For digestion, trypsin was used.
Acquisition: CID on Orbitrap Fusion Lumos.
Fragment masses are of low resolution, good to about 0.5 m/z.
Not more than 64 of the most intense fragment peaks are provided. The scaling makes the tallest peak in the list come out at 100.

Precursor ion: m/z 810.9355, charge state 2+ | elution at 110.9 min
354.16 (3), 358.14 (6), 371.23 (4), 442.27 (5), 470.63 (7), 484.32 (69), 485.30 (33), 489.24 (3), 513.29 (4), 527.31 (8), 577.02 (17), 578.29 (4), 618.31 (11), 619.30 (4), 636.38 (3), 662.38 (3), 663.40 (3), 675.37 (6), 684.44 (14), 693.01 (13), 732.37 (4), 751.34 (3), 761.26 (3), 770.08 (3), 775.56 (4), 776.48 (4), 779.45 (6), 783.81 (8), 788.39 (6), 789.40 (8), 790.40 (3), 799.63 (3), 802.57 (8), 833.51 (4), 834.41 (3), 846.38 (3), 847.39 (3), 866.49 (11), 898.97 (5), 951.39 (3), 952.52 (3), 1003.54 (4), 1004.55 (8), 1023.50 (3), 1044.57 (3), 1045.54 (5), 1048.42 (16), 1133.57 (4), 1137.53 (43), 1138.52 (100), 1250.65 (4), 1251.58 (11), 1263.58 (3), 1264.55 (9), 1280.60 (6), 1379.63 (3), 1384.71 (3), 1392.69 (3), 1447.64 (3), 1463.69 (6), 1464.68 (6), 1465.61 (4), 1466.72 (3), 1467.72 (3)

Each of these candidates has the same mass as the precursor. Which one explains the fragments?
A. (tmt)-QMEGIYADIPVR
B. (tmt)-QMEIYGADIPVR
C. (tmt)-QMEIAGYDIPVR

A, peptide (tmt)-QMEGIYADIPVR. How many b and y ions match? 13 for A, 10 for B and 10 for C.

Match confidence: 99%
Identified fragments: 371.23 y3, 484.32 y4, 833.51 y7, 1003.54 y9, 1263.58 y11, 358.14 b1, 489.24 b2, 618.31 b3, 675.37 b4, 788.39 b5, 951.39 b6, 1137.53 b8, 1250.65 b9, 354.16 y3-NH3, 1004.55 b7-H2O, 619.30 b3 iso1